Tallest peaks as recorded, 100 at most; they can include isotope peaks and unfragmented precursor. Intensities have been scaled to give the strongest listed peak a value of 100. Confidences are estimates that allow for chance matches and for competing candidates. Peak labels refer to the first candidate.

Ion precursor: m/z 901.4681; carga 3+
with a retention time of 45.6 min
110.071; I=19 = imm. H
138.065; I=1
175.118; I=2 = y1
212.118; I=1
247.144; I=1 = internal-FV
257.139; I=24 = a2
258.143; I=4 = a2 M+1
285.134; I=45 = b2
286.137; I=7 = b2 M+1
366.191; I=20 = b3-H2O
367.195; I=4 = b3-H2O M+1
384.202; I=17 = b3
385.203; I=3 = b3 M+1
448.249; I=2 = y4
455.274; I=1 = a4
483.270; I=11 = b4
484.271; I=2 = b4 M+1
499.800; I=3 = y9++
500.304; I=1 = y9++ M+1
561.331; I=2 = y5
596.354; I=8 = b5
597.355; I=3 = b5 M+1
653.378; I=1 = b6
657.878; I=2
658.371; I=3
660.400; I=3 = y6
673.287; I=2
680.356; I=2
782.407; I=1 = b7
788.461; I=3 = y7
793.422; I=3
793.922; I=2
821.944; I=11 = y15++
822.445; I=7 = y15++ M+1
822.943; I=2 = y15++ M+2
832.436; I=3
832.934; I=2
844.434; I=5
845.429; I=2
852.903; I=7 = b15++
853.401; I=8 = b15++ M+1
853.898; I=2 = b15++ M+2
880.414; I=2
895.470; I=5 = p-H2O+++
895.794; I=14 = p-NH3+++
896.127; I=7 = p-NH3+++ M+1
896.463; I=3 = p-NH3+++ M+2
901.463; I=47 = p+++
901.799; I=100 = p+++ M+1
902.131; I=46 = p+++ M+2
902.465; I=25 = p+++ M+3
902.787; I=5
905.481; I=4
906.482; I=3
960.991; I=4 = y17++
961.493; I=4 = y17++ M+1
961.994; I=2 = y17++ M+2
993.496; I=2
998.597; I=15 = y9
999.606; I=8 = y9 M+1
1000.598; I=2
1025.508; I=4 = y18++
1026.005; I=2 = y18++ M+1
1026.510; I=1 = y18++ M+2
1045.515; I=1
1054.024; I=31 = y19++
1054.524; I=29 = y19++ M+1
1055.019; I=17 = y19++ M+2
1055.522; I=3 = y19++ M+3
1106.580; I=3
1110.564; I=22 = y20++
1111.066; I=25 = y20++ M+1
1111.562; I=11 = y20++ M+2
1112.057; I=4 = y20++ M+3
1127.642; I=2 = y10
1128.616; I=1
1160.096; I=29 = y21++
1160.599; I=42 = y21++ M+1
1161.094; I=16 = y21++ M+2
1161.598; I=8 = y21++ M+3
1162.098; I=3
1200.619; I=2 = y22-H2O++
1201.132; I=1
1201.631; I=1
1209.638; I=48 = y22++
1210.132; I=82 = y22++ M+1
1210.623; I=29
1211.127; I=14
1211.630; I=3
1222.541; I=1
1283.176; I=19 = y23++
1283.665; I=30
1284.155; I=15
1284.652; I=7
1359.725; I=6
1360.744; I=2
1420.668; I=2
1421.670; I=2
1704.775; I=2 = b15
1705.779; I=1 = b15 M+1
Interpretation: HFVVLGEYDRSSNAEPLQVLSVSR
Est. probability: 0.99
Modifications: none
Precursor error: +0.0 ppm
Explained intensity: 84%
Cleavages seen: 15 of 23
From protein: Chymotrypsin-like protease CTRL-1 (CTRL, P40313)
Location: 83-106
Taxon: Homo sapiens
Precursor neutral mass: 2701.382 Da
Stretches of unproven order: Y8-D9, R10-A14, P16-L17, S21-S23

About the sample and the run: The sample material stems from Homo sapiens. Digestion of the proteins employed trypsin. These are HCD spectra.